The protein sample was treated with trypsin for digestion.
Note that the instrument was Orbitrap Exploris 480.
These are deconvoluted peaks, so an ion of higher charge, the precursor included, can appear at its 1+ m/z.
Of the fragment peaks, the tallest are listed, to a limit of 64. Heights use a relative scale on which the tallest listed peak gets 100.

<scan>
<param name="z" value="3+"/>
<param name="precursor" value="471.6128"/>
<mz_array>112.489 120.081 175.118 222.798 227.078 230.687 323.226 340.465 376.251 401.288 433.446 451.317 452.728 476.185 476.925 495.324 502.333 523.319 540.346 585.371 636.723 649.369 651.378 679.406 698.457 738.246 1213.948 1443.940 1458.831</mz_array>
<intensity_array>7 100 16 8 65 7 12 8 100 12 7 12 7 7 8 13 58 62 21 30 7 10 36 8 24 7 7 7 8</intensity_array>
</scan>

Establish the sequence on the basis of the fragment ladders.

A neutral mass of 1411.817 Da follows from the precursor at m/z 471.6128 with charge 3+.

Here is the y series, read from the C-terminus and starting from water plus a proton (19.018):
y1 175.118: +156.100 = R
y3 401.288: +226.170 = maybe L/I + L/I
y4 502.333: +101.045 = T
y5 649.369: +147.036 = M(+15.99)
From the last y ion to the whole peptide (MH+): 763.45 = a gap of unknown composition

The b ladder begins at 1.007 (a proton) and is read from the N-terminus:
b1 376.251: +375.244 = A with the terminal +304.21
b2 523.319: +147.068 = F
b3 651.378: +128.059 = Q

From b 651.378, y 649.369 and the neutral mass: 113.08 = L/I

Together the steps give (+304.21)-AFQLM(+15.99)T<gap 226.170>R, with each open stretch written as its mass. L = Leu or Ile.

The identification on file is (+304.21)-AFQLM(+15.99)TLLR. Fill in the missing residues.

The gap of 226.170 is LL, calculated 226.168.
Calculated mass 1411.818 Da; observed 1411.817 Da.

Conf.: 99%
Annotation: [(120.081, "imm F"), (175.118, "y(1)"), (376.251, "b(1)"), (401.288, "y(3)"), (495.324, "a(2)"), (502.333, "y(4)"), (523.319, "b(2)"), (585.371, "y(5)-CH4SO"), (649.369, "y(5)"), (651.378, "b(3)"), (698.457, "y(6)-CH4SO")]